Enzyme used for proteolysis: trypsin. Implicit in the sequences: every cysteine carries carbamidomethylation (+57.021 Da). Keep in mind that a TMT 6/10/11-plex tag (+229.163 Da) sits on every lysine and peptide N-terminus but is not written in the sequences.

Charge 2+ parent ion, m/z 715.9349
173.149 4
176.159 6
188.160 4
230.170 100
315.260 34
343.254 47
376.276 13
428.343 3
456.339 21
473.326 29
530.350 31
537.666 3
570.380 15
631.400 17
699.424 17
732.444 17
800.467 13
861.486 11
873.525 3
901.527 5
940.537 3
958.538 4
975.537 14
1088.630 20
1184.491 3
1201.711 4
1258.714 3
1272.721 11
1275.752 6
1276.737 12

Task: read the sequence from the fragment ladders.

The precursor ion at m/z 715.9349 carries charge 2+, so its neutral mass is 1429.855 Da.

y ions read from the C-terminal end; the starting point is water plus a proton (19.018):
y1 376.276: +357.258 = K(+229.16)
y2 473.326: +97.050 = P
y3 530.350: +57.024 = G
y4 631.400: +101.050 = T
y5 732.444: +101.044 = T
y6 861.486: +129.042 = E
y7 975.537: +114.051 = N
y8 1088.630: +113.093 = L/I
Subtract the last y ion from the whole peptide (MH+): 342.23 = L/I with the terminal +229.16

b series, read from the N-terminus, starting from a proton (1.007):
b1 343.254: +342.247 = L/I with the terminal +229.16
b2 456.339: +113.085 = L/I
b3 570.380: +114.041 = N
b4 699.424: +129.044 = E
b5 800.467: +101.043 = T
b6 901.527: +101.060 = T
b7 958.538: +57.011 = G
From the end of the b ladder to the whole peptide (MH+, less water): 454.31 = a gap that could be K(+229.16) + P

Match = ILNETTGPK, mass (calc.) = 1429.855 Da. Telling L from I takes more than these masses.

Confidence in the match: firm
Marked peaks: tag ion 230.17; a1 315.26; b1 343.25; y1 376.28; a2 428.34; b2 456.34; y2 473.33; y3 530.35; b3 570.38; y4 631.40; b4 699.42; y5 732.44; b5 800.47; y6 861.49; a6 873.53; b6 901.53; b7-H2O 940.54; b7 958.54; y7 975.54; y8 1088.63